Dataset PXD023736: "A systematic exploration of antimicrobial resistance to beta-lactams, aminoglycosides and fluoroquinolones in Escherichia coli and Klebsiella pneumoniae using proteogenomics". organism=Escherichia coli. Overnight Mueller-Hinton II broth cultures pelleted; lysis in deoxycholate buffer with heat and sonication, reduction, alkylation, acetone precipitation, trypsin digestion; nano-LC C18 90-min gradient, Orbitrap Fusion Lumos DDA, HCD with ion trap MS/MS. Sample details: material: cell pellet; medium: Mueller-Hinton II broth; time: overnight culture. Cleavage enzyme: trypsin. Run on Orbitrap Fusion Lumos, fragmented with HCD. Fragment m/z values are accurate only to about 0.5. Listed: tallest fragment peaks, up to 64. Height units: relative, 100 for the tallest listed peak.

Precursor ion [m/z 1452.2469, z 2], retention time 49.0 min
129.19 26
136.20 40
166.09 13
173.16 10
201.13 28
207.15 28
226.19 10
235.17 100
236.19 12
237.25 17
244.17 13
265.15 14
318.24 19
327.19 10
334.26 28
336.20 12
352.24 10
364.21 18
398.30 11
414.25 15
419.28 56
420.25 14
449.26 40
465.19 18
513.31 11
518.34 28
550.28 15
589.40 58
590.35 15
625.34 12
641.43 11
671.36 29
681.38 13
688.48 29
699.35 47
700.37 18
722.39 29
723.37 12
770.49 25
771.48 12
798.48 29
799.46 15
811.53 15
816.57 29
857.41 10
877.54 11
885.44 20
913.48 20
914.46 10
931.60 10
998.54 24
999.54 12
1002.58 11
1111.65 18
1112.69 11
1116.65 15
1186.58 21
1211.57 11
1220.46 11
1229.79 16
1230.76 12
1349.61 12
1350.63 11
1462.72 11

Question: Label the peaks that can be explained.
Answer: y1-H2O+ 129.19 | imm(Y) 136.20 | a2+ 173.16 | b2+ 201.13 | y2-NH3+ 244.17 | y3+ 318.24 | a3+ 336.20 | b3+ 364.21 | y4+ 419.28 | y4+ isotope 420.25 | b4+ 465.19 | y5+ 518.34 | y6+ 589.40 | y6+ isotope 590.35 | a6+ 671.36 | b6-H2O+ 681.38 | y7+ 688.48 | b6+ 699.35 | b6+ isotope 700.37 | a7+ 770.49 | b7+ 798.48 | b7+ isotope 799.46 | y8+ 816.57 | a8+ 885.44 | b8+ 913.48 | b8+ isotope 914.46 | y9+ 931.60 | y10+ 1002.58 | y11+ 1116.65 | b11+ 1186.58 | y23++ 1220.46 | y12+ 1229.79 | y12+ isotope 1230.76 | b12+ 1349.61 | b12+ isotope 1350.63 | b13+ 1462.72

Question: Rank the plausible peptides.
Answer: AEYTPHVDTGDYIIVLNADKVAVTGNK [high]